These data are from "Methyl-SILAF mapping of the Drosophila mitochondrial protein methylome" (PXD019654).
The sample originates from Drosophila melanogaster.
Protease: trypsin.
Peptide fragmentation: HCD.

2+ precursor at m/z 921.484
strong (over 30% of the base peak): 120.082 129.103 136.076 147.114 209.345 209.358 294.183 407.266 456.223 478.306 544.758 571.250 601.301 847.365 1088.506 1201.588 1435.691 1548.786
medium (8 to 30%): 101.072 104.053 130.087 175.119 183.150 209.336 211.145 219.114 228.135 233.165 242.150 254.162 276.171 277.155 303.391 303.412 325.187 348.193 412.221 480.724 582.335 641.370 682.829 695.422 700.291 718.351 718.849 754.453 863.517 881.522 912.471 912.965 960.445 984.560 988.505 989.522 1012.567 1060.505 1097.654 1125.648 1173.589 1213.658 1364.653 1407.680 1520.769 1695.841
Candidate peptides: {"RPSDDEFLQLYALFK": 0.99}
Mods: none | Chemical formula: C86H128N20O25 | Theoretical neutral mass: 1840.9359 Da | Cleavages seen: 12 of 14 | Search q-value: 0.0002 | Taxon: Drosophila melanogaster | Measured neutral mass: 1840.953 Da | Residues the ladder does not order: R1-P2, S3-D4
Fragment annotation:
m/z 147.114: y1 +K
m/z 294.183: y2 +F
m/z 407.266: y3 +L
m/z 478.306: y4 +A
m/z 641.370: y5 +Y
m/z 754.453: y6 +L
m/z 254.162: b2 +RP
m/z 456.223: b4 +SD
m/z 571.250: b5 +D
m/z 700.291: b6 +E
m/z 847.365: b7 +F
m/z 960.445: b8 +L
m/z 480.724: b8++
m/z 1088.506: b9 +Q
m/z 544.758: b9++
m/z 1201.588: b10 +L
m/z 601.301: b10++
m/z 1364.653: b11 +Y
m/z 682.829: b11++
m/z 1435.691: b12 +A
m/z 718.351: b12++
m/z 1548.786: b13 +L
m/z 1695.841: b14 +F
m/z 129.103: y1-H2O
m/z 130.087: y1-NH3
m/z 276.171: y2-H2O
m/z 277.155: y2-NH3
m/z 1125.648: y9-NH3
m/z 1060.505: a9
m/z 1173.589: a10
m/z 912.471: parent-H2O++
m/z 912.965: parent-NH3++
m/z 242.150: internal LQ
m/z 348.193: internal LYA
m/z 101.072: immonium Q
m/z 120.082: immonium F
m/z 136.076: immonium Y
m/z 718.849: b12++ 13C